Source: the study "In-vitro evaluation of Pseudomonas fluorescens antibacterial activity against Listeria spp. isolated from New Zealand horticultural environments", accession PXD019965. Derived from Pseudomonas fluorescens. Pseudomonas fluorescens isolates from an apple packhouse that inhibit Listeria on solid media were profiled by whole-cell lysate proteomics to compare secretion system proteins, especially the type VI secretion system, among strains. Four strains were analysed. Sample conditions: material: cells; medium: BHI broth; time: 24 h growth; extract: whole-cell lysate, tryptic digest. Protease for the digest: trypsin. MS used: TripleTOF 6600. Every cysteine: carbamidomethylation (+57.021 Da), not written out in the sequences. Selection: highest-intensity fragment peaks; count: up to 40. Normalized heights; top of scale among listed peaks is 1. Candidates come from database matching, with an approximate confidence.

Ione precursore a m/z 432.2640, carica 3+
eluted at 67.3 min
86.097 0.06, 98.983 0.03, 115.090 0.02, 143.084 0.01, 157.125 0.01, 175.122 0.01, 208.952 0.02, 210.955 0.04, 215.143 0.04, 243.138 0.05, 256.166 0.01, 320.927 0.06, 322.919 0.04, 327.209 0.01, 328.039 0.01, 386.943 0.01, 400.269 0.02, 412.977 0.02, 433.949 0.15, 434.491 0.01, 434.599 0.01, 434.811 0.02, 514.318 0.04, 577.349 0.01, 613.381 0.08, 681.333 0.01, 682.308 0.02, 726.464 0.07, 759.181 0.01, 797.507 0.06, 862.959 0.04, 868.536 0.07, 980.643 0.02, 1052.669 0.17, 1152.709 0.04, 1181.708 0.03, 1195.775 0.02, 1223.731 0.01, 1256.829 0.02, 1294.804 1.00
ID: LEALAAIVNPKR (almost certain, 99%)
Modifications: none; Molecular formula: C58H103N17O16; Theoretical neutral mass: 1293.7769 Da; Matched intensity: 30%; Bonds covered: 9 of 11; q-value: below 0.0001; Measured neutral mass: 1293.770 Da
Explained peaks: [(175.122, "y1"), (400.269, "y3"), (514.318, "y4"), (613.381, "y5"), (726.464, "y6"), (797.507, "y7"), (868.536, "y8"), (1052.669, "y10"), (1181.708, "y11"), (243.138, "b2"), (215.143, "a2"), (256.166, "internal ALA"), (86.097, "L/I immonium")]